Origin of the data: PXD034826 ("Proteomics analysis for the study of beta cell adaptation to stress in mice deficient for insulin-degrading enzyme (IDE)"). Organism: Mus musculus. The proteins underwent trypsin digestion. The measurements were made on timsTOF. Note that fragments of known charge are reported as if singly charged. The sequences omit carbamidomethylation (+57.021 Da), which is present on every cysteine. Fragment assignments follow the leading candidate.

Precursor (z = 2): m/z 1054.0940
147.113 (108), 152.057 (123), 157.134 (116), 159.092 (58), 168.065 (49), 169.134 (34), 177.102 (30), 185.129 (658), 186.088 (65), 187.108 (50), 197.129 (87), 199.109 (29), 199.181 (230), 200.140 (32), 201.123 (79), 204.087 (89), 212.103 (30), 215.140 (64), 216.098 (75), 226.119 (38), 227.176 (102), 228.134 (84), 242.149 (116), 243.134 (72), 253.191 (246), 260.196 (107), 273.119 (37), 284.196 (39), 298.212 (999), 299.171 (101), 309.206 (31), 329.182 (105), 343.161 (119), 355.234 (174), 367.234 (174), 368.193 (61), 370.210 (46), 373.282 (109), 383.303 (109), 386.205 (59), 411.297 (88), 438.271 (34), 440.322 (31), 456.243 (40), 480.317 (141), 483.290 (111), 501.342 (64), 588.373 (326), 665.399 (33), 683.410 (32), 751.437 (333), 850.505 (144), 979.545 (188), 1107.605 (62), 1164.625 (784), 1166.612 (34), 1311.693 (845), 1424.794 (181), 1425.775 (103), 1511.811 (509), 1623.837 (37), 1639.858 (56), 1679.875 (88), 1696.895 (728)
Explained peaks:
147.113 → y1 +K
260.196 → y2 +L
373.282 → y3 +L
501.342 → y4 +Q
588.373 → y5 +S
751.437 → y6 +Y
850.505 → y7 +V
979.545 → y8 +E
1107.605 → y9 +Q
1164.625 → y10 +G
1311.693 → y11 +F
1424.794 → y12 +L
1511.811 → y13 +S
1639.858 → y14 +Q
1696.895 → y15 +G
185.129 → b2 +LA
298.212 → b3 +L
411.297 → b4 +I
683.410 → b7 +GQS
1679.875 → y15-NH3
665.399 → b7-H2O
157.134 → a2
383.303 → a4
186.088 → internal GQ
199.181 → internal LI-CO
201.123 → internal SL
216.098 → internal QS
227.176 → internal LI
242.149 → internal QL
273.119 → internal GQS
284.196 → internal LIG
299.171 → internal IGQ
329.182 → internal QSL
355.234 → internal QLL
386.205 → internal IGQS
Top hit: LALIGQSLFGQEVYSQLLK (confident)
Modifications: none | Share of listed intensity explained: 79% | Protein: Mitochondrial 10-formyltetrahydrofolate dehydrogenase (Aldh1l2, Q8K009) | Location: 25-43 | Organism: Mus musculus | Measured neutral mass: 2106.173 Da | Order taken from the database: L1-A2